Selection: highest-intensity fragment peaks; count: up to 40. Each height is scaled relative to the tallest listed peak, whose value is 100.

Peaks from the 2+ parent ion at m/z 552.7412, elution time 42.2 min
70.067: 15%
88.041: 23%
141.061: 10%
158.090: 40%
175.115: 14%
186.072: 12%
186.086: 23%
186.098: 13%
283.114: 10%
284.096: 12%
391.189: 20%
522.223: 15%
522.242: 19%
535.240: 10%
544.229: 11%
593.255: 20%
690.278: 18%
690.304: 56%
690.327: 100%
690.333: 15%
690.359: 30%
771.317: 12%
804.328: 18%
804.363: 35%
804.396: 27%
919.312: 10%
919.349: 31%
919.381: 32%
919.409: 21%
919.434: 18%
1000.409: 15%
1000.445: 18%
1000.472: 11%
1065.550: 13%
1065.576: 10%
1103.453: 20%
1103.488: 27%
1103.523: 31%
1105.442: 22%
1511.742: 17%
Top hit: NADNPAMTDR
Estimated confidence: 0.99
Mass error: +1.2 ppm | Backbone bonds with an ion: 7 of 9 | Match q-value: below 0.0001 | Protein match: Lysine--tRNA ligase (lysS, A5VI67) | Taxon: Limosilactobacillus reuteri | Measured neutral mass: 1103.468 Da
Assigned peaks: y6 690.33; a2 158.09; y7 804.36; y8 919.38; immonium D 88.04; b2 186.09; y3 391.19; y5 593.26; y4 522.24; immonium P 70.07; y1 175.12; b3-NH3 284.10; prec-NH3(2+) 544.23; b3-H2O 283.11

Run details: Experimental condition: organism: Lactobacillus reuteri; strain: ATCC 23272; material: cell pellet; time: 60 h growth; medium: MRS broth, anaerobic. Digestion enzyme: trypsin. Instrument of acquisition: TripleTOF 5600.